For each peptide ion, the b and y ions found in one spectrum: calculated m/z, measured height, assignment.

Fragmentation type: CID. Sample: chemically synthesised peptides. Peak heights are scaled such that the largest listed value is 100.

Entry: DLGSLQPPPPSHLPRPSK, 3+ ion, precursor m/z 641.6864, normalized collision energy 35
1339.700 <1> (b13)
1309.738 <1> (y12)
1212.685 <1> (y11)
1115.632 <1> (y10)
1089.557 <1> (b11)
1018.579 <1> (y9)
1002.525 <1> (b10)
921.526 <1> (y8)
905.473 <2> (b9)
904.513 <2> (y17^2+)
888.973 <3> (b17^2+)
847.970 <30> (y16^2+)
845.457 <2> (b16^2+)
834.494 <1> (y7)
819.460 <6> (y15^2+)
808.420 <1> (b8)
796.931 <2> (b15^2+)
775.944 <13> (y14^2+)
719.402 <16> (y13^2+)
718.880 <1> (b14^2+)
711.367 <8> (b7)
697.436 <1> (y6)
670.354 <2> (b13^2+)
655.372 <100> (y12^2+)
614.314 <25> (b6)
606.846 <8> (y11^2+)
584.352 <5> (y5)
558.320 <5> (y10^2+)
487.299 <3> (y4)
486.256 <7> (b5)
461.267 <1> (y8^2+)
373.172 <3> (b4)
349.221 <1> (y6^2+)
331.198 <1> (y3)
286.140 <1> (b3)
244.153 <1> (y4^2+)
234.145 <1> (y2)
229.118 <2> (b2)

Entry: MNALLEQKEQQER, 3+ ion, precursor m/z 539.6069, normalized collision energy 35
1313.652 <1> (b11)
1300.686 <1> (y10)
1074.517 <1> (y8)
1057.535 <1> (b9)
945.475 <1> (y7)
928.492 <1> (b8)
817.416 <1> (y6)
800.397 <1> (b7)
743.386 <67> (y12^2+)
689.321 <3> (y5)
686.365 <100> (y11^2+)
672.339 <2> (b6)
657.330 <1> (b11^2+)
650.846 <46> (y10^2+)
594.304 <78> (y9^2+)
593.300 <2> (b10^2+)
560.279 <3> (y4)
543.296 <1> (b5)
537.762 <1> (y8^2+)
473.241 <10> (y7^2+)
464.750 <6> (b8^2+)
432.220 <3> (y3)
430.212 <6> (b4)
409.212 <3> (y6^2+)
345.164 <1> (y5^2+)
317.128 <13> (b3)
304.162 <1> (y2)
280.643 <1> (y4^2+)
246.091 <11> (b2)
175.119 <1> (y1)

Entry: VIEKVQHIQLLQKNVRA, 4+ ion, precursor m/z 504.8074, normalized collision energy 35
1447.849 <1> (y12)
1301.794 <1> (b11)
1188.710 <1> (b10)
1182.732 <1> (y10)
1075.626 <1> (b9)
1069.648 <1> (y9)
964.084 <1> (b16^2+)
947.567 <1> (b8)
941.589 <1> (y8)
902.531 <1> (y15^2+)
886.033 <1> (b15^2+)
838.010 <3> (y14^2+)
836.499 <1> (b14^2+)
834.483 <2> (b7)
828.505 <2> (y7)
779.477 <2> (b13^2+)
773.962 <17> (y13^2+)
724.428 <9> (y12^2+)
715.430 <15> (b12^2+)
715.421 <15> (y6)
697.424 <2> (b6)
660.399 <16> (y11^2+)
651.401 <8> (b11^2+)
643.058 <5> (b16^3+)
602.023 <100> (y15^3+)
594.859 <8> (b10^2+)
591.870 <25> (y10^2+)
591.024 <3> (b15^3+)
587.362 <7> (y5)
569.366 <1> (b5)
538.317 <3> (b9^2+)
535.327 <10> (y9^2+)
519.987 <1> (b13^3+)
516.311 <6> (y13^3+)
483.288 <7> (y12^3+)
477.289 <4> (b12^3+)
474.287 <3> (b8^2+)
471.298 <5> (y8^2+)
470.297 <1> (b4)
459.267 <16> (y4)
440.602 <7> (y11^3+)
434.603 <1> (b11^3+)
417.745 <8> (b7^2+)
414.756 <2> (y7^2+)
396.908 <1> (b10^3+)
394.915 <3> (y10^3+)
359.213 <1> (b9^3+)
358.214 <1> (y6^2+)
357.221 <1> (y9^3+)
349.216 <2> (b6^2+)
345.224 <3> (y3)
342.202 <2> (b3)
314.535 <1> (y8^3+)
294.185 <2> (y5^2+)
278.833 <1> (b7^3+)
276.840 <1> (y7^3+)
246.156 <1> (y2)
239.145 <1> (y6^3+)
230.137 <1> (y4^2+)
213.160 <11> (b2)
173.116 <1> (y3^2+)

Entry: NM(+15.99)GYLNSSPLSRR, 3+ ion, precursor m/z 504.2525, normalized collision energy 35
1093.498 <1> (b10)
883.361 <1> (b8)
802.453 <1> (y7)
796.329 <1> (b7)
715.421 <1> (y6)
709.297 <1> (b6)
698.854 <4> (y12^2+)
668.819 <1> (b12^2+)
628.389 <1> (y5)
625.336 <100> (y11^2+)
596.825 <12> (y10^2+)
595.254 <1> (b5)
531.336 <1> (y4)
515.294 <16> (y9^2+)
482.170 <2> (b4)
458.752 <14> (y8^2+)
418.252 <1> (y3)
401.730 <4> (y7^2+)
358.214 <1> (y6^2+)
331.220 <1> (y2)
319.107 <1> (b3)
314.698 <1> (y5^2+)
266.172 <1> (y4^2+)
262.086 <11> (b2)
175.119 <1> (y1)
166.114 <1> (y2^2+)

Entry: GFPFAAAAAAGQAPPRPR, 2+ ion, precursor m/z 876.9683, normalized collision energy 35
1481.765 <24> (b16)
1451.787 <6> (y15)
1325.664 <8> (b15)
1304.718 <9> (y14)
1233.681 <13> (y13)
1228.611 <11> (b14)
1162.644 <23> (y12)
1131.558 <39> (b13)
1091.607 <20> (y11)
1020.570 <21> (y10)
949.533 <21> (y9)
932.462 <44> (b11)
848.458 <33> (y17^2+)
821.474 <25> (y7)
804.404 <36> (b9)
789.912 <7> (b17^2+)
774.923 <100> (y16^2+)
741.386 <5> (b16^2+)
733.367 <21> (b8)
726.397 <8> (y15^2+)
693.415 <22> (y6)
662.330 <14> (b7)
652.863 <17> (y14^2+)
622.378 <74> (y5)
617.344 <18> (y13^2+)
591.293 <19> (b6)
581.826 <19> (y12^2+)
546.307 <25> (y11^2+)
525.326 <7> (y4)
520.255 <8> (b5)
510.789 <7> (y10^2+)
475.270 <8> (y9^2+)
449.218 <10> (b4)
428.273 <5> (y3)
302.150 <3> (b3)
272.172 <17> (y2)

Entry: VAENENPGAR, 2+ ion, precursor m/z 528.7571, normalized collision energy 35
957.438 <6> (y9)
886.401 <35> (y8)
882.395 <5> (b9)
811.358 <4> (b8)
757.359 <47> (y7)
754.337 <2> (b7)
657.284 <24> (b6)
643.316 <20> (y6)
543.241 <12> (b5)
514.273 <56> (y5)
479.223 <25> (y9^2+)
443.704 <52> (y8^2+)
414.198 <10> (b4)
400.230 <100> (y4)
379.183 <2> (y7^2+)
322.162 <2> (y6^2+)
303.178 <7> (y3)
300.155 <9> (b3)
246.156 <7> (y2)
175.119 <5> (y1)
171.113 <14> (b2)

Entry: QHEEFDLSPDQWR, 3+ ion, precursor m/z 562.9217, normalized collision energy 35
1198.501 <1> (b10)
1016.480 <1> (y8)
986.421 <24> (b8)
901.453 <1> (y7)
899.389 <12> (b7)
788.369 <13> (y6)
786.305 <5> (b6)
779.850 <1> (y12^2+)
756.823 <3> (b12^2+)
711.320 <1> (y11^2+)
701.337 <76> (y5)
671.278 <1> (b5)
663.784 <3> (b11^2+)
604.284 <5> (y4)
599.754 <1> (b10^2+)
582.278 <1> (y9^2+)
542.241 <2> (b9^2+)
508.743 <1> (y8^2+)
493.714 <62> (b8^2+)
489.257 <4> (y3)
451.230 <5> (y7^2+)
450.198 <19> (b7^2+)
395.167 <28> (b3)
394.688 <28> (y6^2+)
393.656 <2> (b6^2+)
361.198 <2> (y2)
351.172 <100> (y5^2+)
336.143 <1> (b5^2+)
266.125 <1> (b2)
245.132 <1> (y3^2+)
198.087 <1> (b3^2+)
181.103 <1> (y2^2+)
175.119 <1> (y1)